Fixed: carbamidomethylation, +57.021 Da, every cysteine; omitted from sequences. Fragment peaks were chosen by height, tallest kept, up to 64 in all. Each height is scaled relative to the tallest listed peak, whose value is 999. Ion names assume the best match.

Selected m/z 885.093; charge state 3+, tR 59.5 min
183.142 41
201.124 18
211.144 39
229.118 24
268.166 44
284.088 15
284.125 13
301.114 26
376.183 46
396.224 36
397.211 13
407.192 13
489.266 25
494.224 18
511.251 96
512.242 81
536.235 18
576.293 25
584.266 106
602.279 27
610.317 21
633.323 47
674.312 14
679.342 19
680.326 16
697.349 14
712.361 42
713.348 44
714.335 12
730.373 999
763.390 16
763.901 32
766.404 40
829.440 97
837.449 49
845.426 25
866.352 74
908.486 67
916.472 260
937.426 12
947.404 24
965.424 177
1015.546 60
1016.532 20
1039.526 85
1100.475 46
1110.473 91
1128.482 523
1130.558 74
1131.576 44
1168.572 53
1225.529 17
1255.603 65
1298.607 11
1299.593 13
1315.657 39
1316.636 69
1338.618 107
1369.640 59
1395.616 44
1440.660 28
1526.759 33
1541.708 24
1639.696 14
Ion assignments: {"y3": 376.183, "y4": 489.266, "y5": 576.293, "y6": 633.323, "y7": 730.373, "y8": 829.440, "y9": 916.472, "y10": 1015.546, "y11": 1130.558, "y13": 1315.657, "y15++": 763.390, "b3": 407.192, "b4": 536.235, "b8": 866.352, "b9": 965.424, "b10": 1128.482, "b11": 1225.529, "b12": 1338.618, "y7-H2O": 712.361, "y7-NH3": 713.348, "y13-NH3": 1298.607, "b9-H2O": 947.404, "b10-H2O": 1110.473, "a9": 937.426, "int SL": 201.124, "int PL": 211.144, "int PLG": 268.166, "int GQD": 301.114, "int PLGQ": 396.224, "int PLGQD": 511.251, "int PGSLND": 584.266, "int PLGQDV": 610.317}
Assignment: KDYEGTGDVYPLGQDVSVPGSLNDK [almost certain, 99%]
Elemental formula: C115H177N29O43; Backbone bonds with an ion: 16 of 24; Protein match: APP protein (app, Q50JB7); Species: Sordaria macrospora; Precursor neutral mass: 2652.257 Da; Order not shown by the fragments: K1-Y3, G5-D8, G13-Q14, N23-K25

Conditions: The sample material stems from Sordaria macrospora. Conditions of this sample: strain: R19027 (wild type); genotype: wild type; genome: PRJNA391581; material: mycelium; time: 7 days; medium: BMM liquid medium; method: trypsin digestion, pH 8. enzyme=trypsin.